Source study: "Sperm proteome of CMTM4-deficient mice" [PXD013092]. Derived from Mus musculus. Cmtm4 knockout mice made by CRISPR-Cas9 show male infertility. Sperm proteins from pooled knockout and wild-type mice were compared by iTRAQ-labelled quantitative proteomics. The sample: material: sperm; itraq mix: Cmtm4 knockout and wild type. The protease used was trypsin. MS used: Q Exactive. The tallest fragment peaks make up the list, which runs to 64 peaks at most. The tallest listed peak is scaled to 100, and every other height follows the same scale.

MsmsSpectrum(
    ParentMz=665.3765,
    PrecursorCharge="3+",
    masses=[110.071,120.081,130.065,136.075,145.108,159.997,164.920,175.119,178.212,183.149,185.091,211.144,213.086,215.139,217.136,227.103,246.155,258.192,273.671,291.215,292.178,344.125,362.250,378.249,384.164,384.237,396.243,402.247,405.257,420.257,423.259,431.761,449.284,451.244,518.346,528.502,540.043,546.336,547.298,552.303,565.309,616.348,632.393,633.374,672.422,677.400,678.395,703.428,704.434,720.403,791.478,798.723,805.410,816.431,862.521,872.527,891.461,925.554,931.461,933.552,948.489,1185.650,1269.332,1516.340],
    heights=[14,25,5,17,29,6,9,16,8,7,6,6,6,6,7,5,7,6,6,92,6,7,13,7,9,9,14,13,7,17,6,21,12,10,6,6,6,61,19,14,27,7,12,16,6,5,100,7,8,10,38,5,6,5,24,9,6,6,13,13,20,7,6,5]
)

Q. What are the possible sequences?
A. [+144.1021]-VASYLLAALGGNSSPSAK[+144.1021]
Match probability: 99%
Next best: none

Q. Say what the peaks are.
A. 291.22 [y1]; 362.25 [y2]; 449.28 [y3]; 546.34 [y4]; 273.67 [y4(2+)]; 633.37 [y5]; 720.40 [y6]; 891.46 [y8]; 948.49 [y9]; 402.25 [b3]; 565.31 [b4]; 678.40 [b5]; 791.48 [b6]; 862.52 [b7]; 933.55 [b8]; 616.35 [y5-NH3]; 816.43 [y7-H2O]; 931.46 [y9-NH3]; 1185.65 [y12-H2O]; 384.24 [b3-H2O]; 547.30 [b4-H2O]; 185.09 [SP internal]; 136.08 [imm. Y]; 145.11 [intact tag]

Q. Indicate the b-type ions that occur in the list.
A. b3, b4, b5, b6, b7 and b8.

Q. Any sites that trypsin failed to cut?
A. No missed cleavages.

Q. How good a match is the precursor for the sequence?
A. Error -0.6 ppm vs. calculated m/z 665.3769.

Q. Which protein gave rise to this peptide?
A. Large ribosomal subunit protein P2 (Rplp2, P99027), residues 4 to 21; number of other genes with the same peptide: 1.